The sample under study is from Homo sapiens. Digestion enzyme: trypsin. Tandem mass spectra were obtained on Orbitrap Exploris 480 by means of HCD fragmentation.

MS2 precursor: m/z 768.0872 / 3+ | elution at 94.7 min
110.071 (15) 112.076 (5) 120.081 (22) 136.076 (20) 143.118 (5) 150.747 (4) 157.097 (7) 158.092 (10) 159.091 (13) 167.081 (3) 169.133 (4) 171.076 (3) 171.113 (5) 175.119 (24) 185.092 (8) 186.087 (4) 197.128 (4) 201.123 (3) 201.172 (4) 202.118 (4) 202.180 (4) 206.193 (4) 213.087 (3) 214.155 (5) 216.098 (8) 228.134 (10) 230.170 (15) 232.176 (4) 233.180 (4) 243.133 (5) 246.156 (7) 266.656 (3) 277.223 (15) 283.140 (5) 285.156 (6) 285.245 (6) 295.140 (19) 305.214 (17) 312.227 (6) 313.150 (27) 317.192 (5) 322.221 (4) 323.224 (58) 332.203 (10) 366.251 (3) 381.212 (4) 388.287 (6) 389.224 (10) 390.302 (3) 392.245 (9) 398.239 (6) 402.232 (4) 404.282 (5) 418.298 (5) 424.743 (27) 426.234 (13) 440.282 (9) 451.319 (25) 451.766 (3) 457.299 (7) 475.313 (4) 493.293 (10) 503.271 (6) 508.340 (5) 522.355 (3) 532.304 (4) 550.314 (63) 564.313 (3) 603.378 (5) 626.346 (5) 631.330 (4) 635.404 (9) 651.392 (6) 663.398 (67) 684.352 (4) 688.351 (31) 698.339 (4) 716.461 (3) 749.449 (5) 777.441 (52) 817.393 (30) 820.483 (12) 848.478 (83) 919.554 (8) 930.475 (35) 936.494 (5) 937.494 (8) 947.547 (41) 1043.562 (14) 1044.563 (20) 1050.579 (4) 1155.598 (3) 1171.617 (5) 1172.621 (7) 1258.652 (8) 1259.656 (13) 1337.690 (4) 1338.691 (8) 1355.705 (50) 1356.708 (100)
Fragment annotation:
175.119  y1+ +R
246.156  y2+ +A
317.192  y3+ +A
503.271  y4+ +W
631.330  y5+ +Q
688.351  y6+ +G
817.393  y7+ +E
930.475  y8+ +L
1043.562  y9+ +I
1171.617  y10+ +Q
1258.652  y11+ +S
1355.705  y12+ +P
392.245  b1+ +[TMTpro]-S
493.293  b2+ +T
550.314  b3+ +G
663.398  b4+ +L
777.441  b5+ +N
848.478  b6+ +A
947.547  b7+ +V
158.092  y1-NH3+
1337.690  y12-H2O+
532.304  b3-H2O+
635.404  a4+
749.449  a5+
820.483  a6+
919.554  a7+
143.118  internal GL-CO
157.097  internal PS-CO
167.081  internal PS-H2O
169.133  internal VP-CO
171.113  internal GL
185.092  internal PS
186.087  internal NA
197.128  internal VP
216.098  internal SQ
228.134  internal LN
243.133  internal LE
285.156  internal GLN
295.140  internal PSQ-H2O
313.150  internal PSQ
398.239  internal LNAV
426.234  internal PSQI
159.091  imm(W)
305.214  cleaved tag
Shortlist:
  [TMTpro]-STGLNAVPSQILEGQWAAR, 0.99
Mods: a TMTpro tag on the N-terminus
Elemental formula: C95[13C]7H165N27[15N]2O31
Precursor mass error: -0.2 ppm
Intensity explained: 58%
From protein: Integrin alpha-V (ITGAV, P06756)
Residues: 410-428
Protein's organism: Homo sapiens
Measured neutral mass: 2301.240 Da